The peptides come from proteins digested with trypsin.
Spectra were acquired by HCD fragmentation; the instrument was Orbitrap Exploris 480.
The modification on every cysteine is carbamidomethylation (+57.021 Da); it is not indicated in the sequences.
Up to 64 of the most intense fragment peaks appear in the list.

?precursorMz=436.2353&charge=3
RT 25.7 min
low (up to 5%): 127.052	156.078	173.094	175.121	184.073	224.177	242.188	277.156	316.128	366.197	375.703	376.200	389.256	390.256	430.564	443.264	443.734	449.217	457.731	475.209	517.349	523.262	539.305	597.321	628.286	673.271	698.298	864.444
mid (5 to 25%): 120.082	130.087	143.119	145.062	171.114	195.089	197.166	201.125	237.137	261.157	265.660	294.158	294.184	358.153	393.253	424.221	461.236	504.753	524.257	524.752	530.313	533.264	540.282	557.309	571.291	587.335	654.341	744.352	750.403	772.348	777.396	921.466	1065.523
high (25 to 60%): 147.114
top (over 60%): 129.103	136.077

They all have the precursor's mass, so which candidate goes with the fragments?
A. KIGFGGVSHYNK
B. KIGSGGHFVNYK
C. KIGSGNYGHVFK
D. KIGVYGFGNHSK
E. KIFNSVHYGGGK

The answer is C. Looking at matched b and y ions, we get 7 for A, 10 for B, 19 for C, 5 for D and 6 for E.

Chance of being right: 99%
Ion assignments: 129.103 [y1-H2O], 136.077 [Y immonium], 147.114 [y1], 587.335 [y5], 120.082 [F immonium], 294.184 [y2], 130.087 [y1-NH3], 750.403 [y6], 195.089 [int GH], 294.158 [int GHV], 557.309 [b6], 393.253 [y3], 540.282 [b6-NH3], 145.062 [int GS], 1065.523 [y10], 265.660 [y4^2], 524.752 [y10-NH3^2], 171.114 [int IG], 461.236 [y8^2], 921.466 [y8], 237.137 [int HV], 358.153 [int YGH], 533.264 [y10^2], 777.396 [b8], 530.313 [y4], 143.119 [int IG-CO], 504.753 [y9^2], 524.257 [y10-H2O^2], 430.564 [parent-NH3^3], 375.703 [y6^2], 242.188 [b2], 316.128 [int GSGN], 864.444 [y7], 449.217 [b9-NH3^2], 224.177 [b2-H2O], 443.264 [b5], 277.156 [y2-NH3], 127.052 [int GS-H2O], 457.731 [b9^2]